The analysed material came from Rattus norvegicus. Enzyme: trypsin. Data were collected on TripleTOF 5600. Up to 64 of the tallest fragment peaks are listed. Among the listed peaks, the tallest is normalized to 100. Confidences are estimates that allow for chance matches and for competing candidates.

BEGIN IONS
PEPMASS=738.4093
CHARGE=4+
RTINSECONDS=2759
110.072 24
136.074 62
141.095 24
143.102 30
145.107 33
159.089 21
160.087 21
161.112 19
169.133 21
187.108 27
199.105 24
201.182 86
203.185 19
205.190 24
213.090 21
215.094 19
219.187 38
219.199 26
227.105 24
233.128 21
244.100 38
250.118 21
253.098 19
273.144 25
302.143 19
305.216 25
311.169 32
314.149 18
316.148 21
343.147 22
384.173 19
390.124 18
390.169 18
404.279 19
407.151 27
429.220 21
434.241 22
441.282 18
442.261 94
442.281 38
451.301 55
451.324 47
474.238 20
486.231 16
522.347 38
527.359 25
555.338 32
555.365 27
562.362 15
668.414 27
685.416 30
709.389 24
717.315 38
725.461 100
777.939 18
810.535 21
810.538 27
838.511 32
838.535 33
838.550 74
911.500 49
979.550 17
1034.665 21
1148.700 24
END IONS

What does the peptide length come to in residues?
21 residues.

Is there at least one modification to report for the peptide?
Yes, it is modified: an iTRAQ 8-plex tag on the N-terminus and an iTRAQ 8-plex tag on K21.

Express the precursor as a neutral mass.
Computed: 2949.608 Da. Method: (m/z − 1.00728) × 4.

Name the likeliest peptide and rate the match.
[+304.2054]-HILGIPVNYQDVASIDPEYAK[+304.2054]
Estimated confidence: high, 99%

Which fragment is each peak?
725.461 is b4, 838.550 is b5, 136.074 is imm. Y, 911.500 is y5, 451.324 is y1, 522.347 is y2, 717.315 is internal PVNYQD, 311.169 is internal PVN, 685.416 is y3, 555.365 is b2, 527.359 is a2, 1148.700 is b8, 110.072 is imm. H, 316.148 is internal SID, 1034.665 is b7, 474.238 is internal PVNY, 777.939 is b11²⁺

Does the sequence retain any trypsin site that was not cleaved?
Zero.

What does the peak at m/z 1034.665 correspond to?
Assignment for m/z 1034.665: b7, i.e. the first 7 residues (HILGIPV), charge 1+.

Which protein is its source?
E3 ubiquitin-protein ligase HACE1 (Hace1, D3ZBM7), residues 669 to 689.